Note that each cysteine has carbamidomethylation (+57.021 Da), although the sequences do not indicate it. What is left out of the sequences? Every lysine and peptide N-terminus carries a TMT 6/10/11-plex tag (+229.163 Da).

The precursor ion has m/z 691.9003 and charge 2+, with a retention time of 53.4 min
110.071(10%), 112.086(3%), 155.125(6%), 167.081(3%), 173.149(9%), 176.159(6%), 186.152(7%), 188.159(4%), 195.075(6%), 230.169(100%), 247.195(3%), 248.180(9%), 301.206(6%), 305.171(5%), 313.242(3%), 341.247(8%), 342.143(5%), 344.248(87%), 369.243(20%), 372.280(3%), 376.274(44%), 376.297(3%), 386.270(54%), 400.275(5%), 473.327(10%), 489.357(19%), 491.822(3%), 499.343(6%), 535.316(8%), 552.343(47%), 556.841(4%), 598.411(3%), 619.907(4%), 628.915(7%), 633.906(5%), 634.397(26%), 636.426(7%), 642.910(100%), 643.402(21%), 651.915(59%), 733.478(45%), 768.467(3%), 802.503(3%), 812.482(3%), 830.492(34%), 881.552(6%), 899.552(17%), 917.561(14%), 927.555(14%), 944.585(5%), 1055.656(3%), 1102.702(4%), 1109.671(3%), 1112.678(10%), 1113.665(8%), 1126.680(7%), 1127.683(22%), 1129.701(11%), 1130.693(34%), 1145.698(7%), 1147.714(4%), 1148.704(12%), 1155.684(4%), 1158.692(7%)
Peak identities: 642.91 prec-H3PO4++, 230.17 tag ion, 386.27 b1, 552.34 b3-H3PO4, 733.48 y4, 376.27 y1, 489.36 y2, 899.55 y6-H3PO4, 636.43 y3, 802.50 y5-H3PO4, 112.09 Imm-R-NH3
Putative peptide: RPS(+79.97)PFLK 99%
Molecular formula: C56[13C]8H106N13[15N]2O16P
Monoisotopic mass: 1381.7889 Da
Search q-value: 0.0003
From protein: Rho GTPase-activating protein 39 (ARHGAP39, Q9C0H5)
Protein positions: 271-277
Measured neutral mass: 1381.786 Da
Residues the ladder does not order: P2-S3

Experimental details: Sample: Homo sapiens. Proteins were proteolysed with trypsin. Analysis was carried out on Q Exactive.